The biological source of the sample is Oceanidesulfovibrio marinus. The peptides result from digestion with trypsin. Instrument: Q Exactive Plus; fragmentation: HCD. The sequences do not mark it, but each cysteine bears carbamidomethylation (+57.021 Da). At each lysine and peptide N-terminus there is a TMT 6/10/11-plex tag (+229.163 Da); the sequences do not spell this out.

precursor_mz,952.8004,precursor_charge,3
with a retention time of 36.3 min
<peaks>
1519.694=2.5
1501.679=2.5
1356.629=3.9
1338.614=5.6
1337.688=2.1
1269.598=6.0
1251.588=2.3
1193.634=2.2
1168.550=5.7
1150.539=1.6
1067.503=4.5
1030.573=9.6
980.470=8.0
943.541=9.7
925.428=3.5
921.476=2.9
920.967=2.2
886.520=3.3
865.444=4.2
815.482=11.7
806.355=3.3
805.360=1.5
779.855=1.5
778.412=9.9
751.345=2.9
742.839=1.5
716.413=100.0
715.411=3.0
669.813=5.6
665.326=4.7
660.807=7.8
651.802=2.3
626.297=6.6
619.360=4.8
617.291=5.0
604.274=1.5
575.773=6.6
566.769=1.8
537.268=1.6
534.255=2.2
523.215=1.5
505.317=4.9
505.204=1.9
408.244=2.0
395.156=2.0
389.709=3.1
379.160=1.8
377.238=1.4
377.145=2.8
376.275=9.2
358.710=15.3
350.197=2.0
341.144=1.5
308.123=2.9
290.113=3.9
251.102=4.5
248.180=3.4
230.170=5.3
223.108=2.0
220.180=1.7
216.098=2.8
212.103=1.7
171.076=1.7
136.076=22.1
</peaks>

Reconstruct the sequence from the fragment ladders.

Since the precursor at m/z 952.8004 has charge 3+, its neutral mass is 2855.379 Da.

y series from the C-terminal end, starting value H2O + H+ (19.018):
y1 376.275: +357.257 = K(+229.16)
y2 505.317: +129.042 = E
y3 619.360: +114.043 = N
y4 716.413: +97.053 = P
y5 815.482: +99.069 = V
y6 886.520: +71.038 = A
y7 943.541: +57.021 = G
y8 1030.573: +87.032 = S
y9 1193.634: +163.061 = Y
y11 1337.688: +144.054 = tentatively G + S, order unknown
Gap from the last y ion to MH+: 1518.70 = an unresolved gap

The b ions, taken from the N-terminus, build up from a proton (1.007):
b1 377.238: +376.231 = F with the terminal +229.16
b2 537.268: +160.030 = C(+57.02)
b3 665.326: +128.058 = Q
b4 778.412: +113.086 = L/I
b5 865.444: +87.032 = S
b6 980.470: +115.026 = D
b7 1067.503: +87.033 = S
b8 1168.550: +101.047 = T
b9 1269.598: +101.048 = T
b10 1356.629: +87.031 = S
b11 1519.694: +163.065 = Y

So far the sequence reads FCQLSDSTTSY[144.054 Da]YSGAVPNEK, with masses in place of the unread parts. L = Leu or Ile.

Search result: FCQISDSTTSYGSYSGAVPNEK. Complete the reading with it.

144.054 Da is GS, whose residues add up to 144.053.
The whole peptide comes to 2855.369 Da, against 2855.379 measured.

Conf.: 0.99
Interpreted peaks:
376.275 → y1
505.317 → y2
619.360 → y3
716.413 → y4
358.710 → y4(2+)
815.482 → y5
408.244 → y5(2+)
886.520 → y6
943.541 → y7
1030.573 → y8
1193.634 → y9
1337.688 → y11
377.238 → b1
537.268 → b2
665.326 → b3
778.412 → b4
865.444 → b5
980.470 → b6
1067.503 → b7
1168.550 → b8
1269.598 → b9
1356.629 → b10
1519.694 → b11
350.197 → y4-NH3(2+)
1150.539 → b8-H2O
1251.588 → b9-H2O
1338.614 → b10-H2O
1501.679 → b11-H2O
212.103 → PN internal
216.098 → SGA internal
223.108 → SY-CO internal
251.102 → SY internal
290.113 → SYG-H2O internal
308.123 → SYG internal
341.144 → PNE internal
379.160 → YSGA internal
395.156 → SYGS internal
136.076 → immonium Y
230.170 → intact tag